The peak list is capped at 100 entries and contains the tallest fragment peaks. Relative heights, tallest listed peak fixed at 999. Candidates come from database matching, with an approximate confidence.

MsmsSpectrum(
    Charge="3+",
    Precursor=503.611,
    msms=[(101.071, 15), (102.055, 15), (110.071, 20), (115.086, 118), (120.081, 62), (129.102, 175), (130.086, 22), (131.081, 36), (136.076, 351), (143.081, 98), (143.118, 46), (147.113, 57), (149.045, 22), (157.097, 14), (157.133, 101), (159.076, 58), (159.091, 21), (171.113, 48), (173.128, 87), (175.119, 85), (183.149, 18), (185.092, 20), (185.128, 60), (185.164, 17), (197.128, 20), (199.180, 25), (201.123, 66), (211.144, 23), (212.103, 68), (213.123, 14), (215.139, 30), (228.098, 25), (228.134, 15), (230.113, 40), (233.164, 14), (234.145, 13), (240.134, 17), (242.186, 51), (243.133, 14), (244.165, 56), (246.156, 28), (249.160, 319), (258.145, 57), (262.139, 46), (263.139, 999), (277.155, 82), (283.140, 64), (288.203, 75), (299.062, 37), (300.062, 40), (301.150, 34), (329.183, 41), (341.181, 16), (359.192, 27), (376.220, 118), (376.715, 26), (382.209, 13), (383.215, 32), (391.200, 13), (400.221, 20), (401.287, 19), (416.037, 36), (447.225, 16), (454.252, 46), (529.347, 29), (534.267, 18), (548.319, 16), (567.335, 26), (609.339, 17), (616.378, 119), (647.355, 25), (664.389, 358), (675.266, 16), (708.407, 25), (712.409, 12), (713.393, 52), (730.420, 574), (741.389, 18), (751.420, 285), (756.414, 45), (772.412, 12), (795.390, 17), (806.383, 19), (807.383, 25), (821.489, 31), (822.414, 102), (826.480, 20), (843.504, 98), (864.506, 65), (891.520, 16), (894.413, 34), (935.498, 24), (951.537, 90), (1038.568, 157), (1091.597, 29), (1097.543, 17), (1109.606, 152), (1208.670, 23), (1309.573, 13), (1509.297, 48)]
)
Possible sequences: {"AASAVASSISPLAHAR": "99%"}
Mods: none
Calculated mass: 1507.8107 Da
Share of listed intensity explained: 29%
Bond coverage: 14 of 15
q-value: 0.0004
Order not fixed by the main ion series: none
Matched peaks:
664.39 y6
751.42 y7
1038.57 y10
1109.61 y11
115.09 a2
143.08 b2
951.54 y9
175.12 y1
212.10 b3-H2O
864.51 y8
283.14 b4-H2O
258.15 SAV internal
454.25 y4
329.18 ASAV internal
230.11 b3
301.15 b4
383.22 y3
1091.60 y11-H2O
246.16 y2
359.19 ASSI internal
567.34 y5
1208.67 y12
110.07 immonium H
400.22 b5
240.13 SAV-H2O internal
382.21 b5-H2O

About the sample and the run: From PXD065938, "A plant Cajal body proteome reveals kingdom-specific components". The sample under study is from Nicotiana benthamiana. Sample conditions: material: leaf nuclear fractions and isolated Cajal bodies; extract: fluorescence-activated sorted nuclei and particles, crosslink reversed; method: label-free, Orbitrap Exploris 480, top20 HCD; pooled peak list. Digest: trypsin. The software merged each recognised isotope cluster into one peak at charge 1.